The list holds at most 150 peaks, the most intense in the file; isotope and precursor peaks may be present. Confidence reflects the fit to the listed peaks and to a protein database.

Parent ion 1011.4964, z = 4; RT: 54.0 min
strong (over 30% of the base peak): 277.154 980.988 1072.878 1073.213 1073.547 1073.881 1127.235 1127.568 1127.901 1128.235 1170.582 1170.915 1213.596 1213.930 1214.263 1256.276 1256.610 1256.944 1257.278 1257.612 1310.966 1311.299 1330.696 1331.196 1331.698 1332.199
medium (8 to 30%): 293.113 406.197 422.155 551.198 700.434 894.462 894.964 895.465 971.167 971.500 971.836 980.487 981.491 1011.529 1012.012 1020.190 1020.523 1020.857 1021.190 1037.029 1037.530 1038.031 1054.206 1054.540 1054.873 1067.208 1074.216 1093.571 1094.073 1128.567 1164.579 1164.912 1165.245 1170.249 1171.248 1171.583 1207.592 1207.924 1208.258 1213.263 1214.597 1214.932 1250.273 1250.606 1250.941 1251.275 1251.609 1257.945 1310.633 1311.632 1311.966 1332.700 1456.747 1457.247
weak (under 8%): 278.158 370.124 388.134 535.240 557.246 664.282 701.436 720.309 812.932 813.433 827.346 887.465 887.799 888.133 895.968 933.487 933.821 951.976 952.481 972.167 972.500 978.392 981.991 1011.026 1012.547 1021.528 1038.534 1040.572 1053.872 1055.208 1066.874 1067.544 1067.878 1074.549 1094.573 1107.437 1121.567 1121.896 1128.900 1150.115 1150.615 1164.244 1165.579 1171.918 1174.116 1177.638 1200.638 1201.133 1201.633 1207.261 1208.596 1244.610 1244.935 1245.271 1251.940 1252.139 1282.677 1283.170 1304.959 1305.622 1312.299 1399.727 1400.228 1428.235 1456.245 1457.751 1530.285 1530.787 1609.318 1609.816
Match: IYEEEYGTFGGHPYTLLIGDYSFGRHPQDVALLER (prob. 99%)
Matched intensity: 78%
Cleavages seen: 21 of 34
Measured neutral mass: 4041.956 Da
Marked peaks: 700.434 is y6, 1040.572 is y9, 1177.638 is y10, 812.932 is y14^2, 894.462 is y15^2, 951.976 is y16^2, 980.487 is y17^2, 1037.029 is y18^2, 1093.571 is y19^2, 1150.115 is y20^2, 1200.638 is y21^2, 1330.696 is y23^2, 887.465 is y23^3, 1456.245 is y26^2, 971.167 is y26^3, 1020.190 is y27^3, 1053.872 is y28^3, 1072.878 is y29^3, 1127.235 is y30^3, 1170.249 is y31^3, 1213.263 is y32^3, 1256.276 is y33^3, 1310.633 is y34^3, 277.154 is b2, 406.197 is b3, 535.240 is b4, 664.282 is b5, 827.346 is b6, 293.113 is int YE, 370.124 is int EEE-H2O, 388.134 is int EEE, 422.155 is int YEE, 551.198 is int YEEE, 278.158 is b2 M+1, 701.436 is y6 M+1, 813.433 is y14^2 M+1, 887.799 is y23^3 M+1, 888.133 is y23^3 M+2, 894.964 is y15^2 M+1, 895.465 is y15^2 M+2, 895.968 is y15^2 M+3, 952.481 is y16^2 M+1, 971.500 is y26^3 M+1, 971.836 is y26^3 M+2, 972.167 is y26^3 M+3, 980.988 is y17^2 M+1, 981.491 is y17^2 M+2, 981.991 is y17^2 M+3, 1020.523 is y27^3 M+1, 1020.857 is y27^3 M+2, 1021.190 is y27^3 M+3, 1037.530 is y18^2 M+1, 1038.031 is y18^2 M+2, 1038.534 is y18^2 M+3, 1054.206 is y28^3 M+1, 1054.540 is y28^3 M+2, 1054.873 is y28^3 M+3, 1073.213 is y29^3 M+1, 1073.547 is y29^3 M+2, 1073.881 is y29^3 M+3, 1094.073 is y19^2 M+1, 1094.573 is y19^2 M+2, 1127.568 is y30^3 M+1, 1127.901 is y30^3 M+2, 1128.235 is y30^3 M+3, 1150.615 is y20^2 M+1, 1170.582 is y31^3 M+1, 1170.915 is y31^3 M+2, 1171.248 is y31^3 M+3, 1201.133 is y21^2 M+1, 1201.633 is y21^2 M+2, 1213.596 is y32^3 M+1, 1213.930 is y32^3 M+2, 1214.263 is y32^3 M+3, 1256.610 is y33^3 M+1, 1256.944 is y33^3 M+2, 1257.278 is y33^3 M+3, 1310.966 is y34^3 M+1, 1311.299 is y34^3 M+2, 1311.632 is y34^3 M+3, 1331.196 is y23^2 M+1, 1331.698 is y23^2 M+2, 1332.199 is y23^2 M+3, 1456.747 is y26^2 M+1, 1457.247 is y26^2 M+2, 1457.751 is y26^2 M+3

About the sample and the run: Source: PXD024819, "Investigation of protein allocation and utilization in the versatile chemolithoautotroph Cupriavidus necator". The material is from Cupriavidus necator H16. Experimental condition: strain: H16 (DSM 428); genome: GCA_000009285.2; material: whole cells; setting: chemostat steady state; medium: minimal medium, ammonium limitation (fructose carbon source); dilution rate: 0.25 per hour. Cleaved with trypsin. Run on Q Exactive HF, fragmented with HCD.